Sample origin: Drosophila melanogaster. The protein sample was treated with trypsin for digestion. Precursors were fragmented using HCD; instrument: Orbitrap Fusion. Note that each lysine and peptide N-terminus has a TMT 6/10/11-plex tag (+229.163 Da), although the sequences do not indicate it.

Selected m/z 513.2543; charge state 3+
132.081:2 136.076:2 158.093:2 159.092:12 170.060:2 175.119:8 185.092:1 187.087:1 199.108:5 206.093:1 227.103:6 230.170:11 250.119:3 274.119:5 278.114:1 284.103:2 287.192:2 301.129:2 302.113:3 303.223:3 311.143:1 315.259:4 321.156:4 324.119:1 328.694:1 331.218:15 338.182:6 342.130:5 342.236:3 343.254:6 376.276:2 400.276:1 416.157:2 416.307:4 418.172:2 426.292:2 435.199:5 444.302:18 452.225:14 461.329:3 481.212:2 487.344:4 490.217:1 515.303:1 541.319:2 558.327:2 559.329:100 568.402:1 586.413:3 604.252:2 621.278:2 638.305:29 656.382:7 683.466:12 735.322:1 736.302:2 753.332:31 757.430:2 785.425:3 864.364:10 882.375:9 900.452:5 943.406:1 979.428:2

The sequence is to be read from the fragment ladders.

Precursor (3+) at m/z 513.2543: neutral mass 1536.741 Da.

With water plus a proton (19.018) as the starting point, the y ladder from the C-terminus reads:
y1 175.119: +156.101 = R
y2 338.182: +163.063 = Y
y3 452.225: +114.043 = N
y4 638.305: +186.080 = W
y5 753.332: +115.027 = D
y6 882.375: +129.043 = E
y7 979.428: +97.053 = P
Remainder from the last y ion to MH+: 558.32 = residues not identified by this step

The b series is read from the N-terminus and starts from a proton (1.007):
b1 331.218: +330.211 = T with the terminal +229.16
b2 444.302: +113.084 = L/I
b3 559.329: +115.027 = D
b4 656.382: +97.053 = P
b5 785.425: +129.043 = E
b6 900.452: +115.027 = D

The peptide in the match is TLDPEDWNYR, at 1536.741 Da by calculation. Caveat: nothing in these steps tells L from I.

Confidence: near certain
Fragment matches: {"imm. Y": 136.076, "y1-NH3": 158.093, "imm. W": 159.092, "y1": 175.119, "internal PE-CO": 199.108, "internal PE": 227.103, "whole tag": 230.170, "internal NY-CO": 250.119, "internal DW-CO": 274.119, "internal NY": 278.114, "internal WN": 301.129, "internal DW": 302.113, "a1": 303.223, "y4-NH3^2": 311.143, "y2-NH3": 321.156, "internal DPE-H2O": 324.119, "b1": 331.218, "y2": 338.182, "internal DPE": 342.130, "internal DWN": 416.157, "a2": 416.307, "b2-H2O": 426.292, "y3-NH3": 435.199, "b2": 444.302, "y3": 452.225, "y7-H2O^2": 481.212, "y7^2": 490.217, "b3-H2O": 541.319, "b3": 559.329, "y4-NH3": 621.278, "y4": 638.305, "b4": 656.382, "y5-H2O": 735.322, "y5-NH3": 736.302, "y5": 753.332, "a5": 757.430, "b5": 785.425, "y6-H2O": 864.364, "y6": 882.375, "b6": 900.452, "y7": 979.428}